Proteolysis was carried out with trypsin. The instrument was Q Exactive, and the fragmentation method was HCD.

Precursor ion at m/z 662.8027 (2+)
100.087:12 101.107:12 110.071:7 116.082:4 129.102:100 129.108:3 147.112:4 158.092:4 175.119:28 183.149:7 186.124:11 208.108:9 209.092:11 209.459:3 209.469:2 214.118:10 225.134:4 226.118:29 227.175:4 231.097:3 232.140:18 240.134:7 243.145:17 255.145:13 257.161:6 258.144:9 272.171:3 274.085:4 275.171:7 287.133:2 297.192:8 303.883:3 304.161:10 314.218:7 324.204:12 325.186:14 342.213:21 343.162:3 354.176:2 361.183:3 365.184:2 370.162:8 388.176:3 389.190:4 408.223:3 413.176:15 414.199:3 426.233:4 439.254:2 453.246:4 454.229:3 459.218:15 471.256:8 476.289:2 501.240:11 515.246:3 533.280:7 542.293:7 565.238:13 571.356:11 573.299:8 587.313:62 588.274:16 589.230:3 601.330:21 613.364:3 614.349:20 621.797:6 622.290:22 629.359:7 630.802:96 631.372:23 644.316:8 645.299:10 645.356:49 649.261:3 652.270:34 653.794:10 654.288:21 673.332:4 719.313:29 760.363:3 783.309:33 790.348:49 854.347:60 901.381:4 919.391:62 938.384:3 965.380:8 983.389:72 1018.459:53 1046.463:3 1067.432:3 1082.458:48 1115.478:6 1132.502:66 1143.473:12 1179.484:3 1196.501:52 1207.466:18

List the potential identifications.
KNVEAMSGM[Oxidation]EGR
Posterior probability: 99%
Next best: -

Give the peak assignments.
m/z 175.119: y1
m/z 232.140: y2
m/z 361.183: y3
m/z 565.238: y5
m/z 652.270: y6
m/z 783.309: y7
m/z 854.347: y8
m/z 983.389: y9
m/z 1082.458: y10
m/z 1196.501: y11
m/z 243.145: b2
m/z 342.213: b3
m/z 471.256: b4
m/z 542.293: b5
m/z 673.332: b6
m/z 760.363: b7
m/z 158.092: y1-NH3
m/z 501.240: y5-CH4SO
m/z 588.274: y6-CH4SO
m/z 719.313: y7-CH4SO
m/z 790.348: y8-CH4SO
m/z 919.391: y9-CH4SO
m/z 965.380: y9-H2O
m/z 1018.459: y10-CH4SO
m/z 1132.502: y11-CH4SO
m/z 1179.484: y11-NH3
m/z 225.134: b2-H2O
m/z 226.118: b2-NH3
m/z 324.204: b3-H2O
m/z 325.186: b3-NH3
m/z 453.246: b4-H2O
m/z 454.229: b4-NH3
m/z 101.107: a1
m/z 314.218: a3
m/z 630.802: precursor-CH4SO++
m/z 653.794: precursor-H2O++
m/z 654.288: precursor-NH3++
m/z 343.162: NVE internal
m/z 414.199: NVEA internal